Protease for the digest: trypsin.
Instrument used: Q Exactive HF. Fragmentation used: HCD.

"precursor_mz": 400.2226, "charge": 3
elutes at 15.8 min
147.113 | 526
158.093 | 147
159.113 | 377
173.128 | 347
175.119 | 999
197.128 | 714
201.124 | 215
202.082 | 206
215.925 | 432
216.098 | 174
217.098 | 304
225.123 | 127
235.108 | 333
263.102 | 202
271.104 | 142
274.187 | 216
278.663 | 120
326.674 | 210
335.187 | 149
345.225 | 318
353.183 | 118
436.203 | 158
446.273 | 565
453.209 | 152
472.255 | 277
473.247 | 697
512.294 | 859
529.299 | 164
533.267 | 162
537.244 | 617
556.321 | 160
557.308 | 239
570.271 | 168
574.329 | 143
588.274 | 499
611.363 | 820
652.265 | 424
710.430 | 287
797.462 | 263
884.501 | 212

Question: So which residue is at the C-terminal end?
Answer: Arginine [R].

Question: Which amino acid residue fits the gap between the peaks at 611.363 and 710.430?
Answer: The gap amounts to 99.067; the matching residue is valine (V) at residue mass 99.068.

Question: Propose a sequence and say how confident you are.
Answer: VTNSSVVISHR
Probability: 0.99
Close rivals: -

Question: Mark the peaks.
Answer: 158.09: y1-17, 173.13: a2, 175.12: y1, 201.12: b2, 512.29: y4, 611.36: y5, 710.43: y6, 797.46: y7, 884.50: y8

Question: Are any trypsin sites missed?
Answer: Zero.

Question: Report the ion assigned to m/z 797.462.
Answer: m/z: 797.462 | Ion: y7 | Description: the last 7 residues (SVVISHR), charge 1+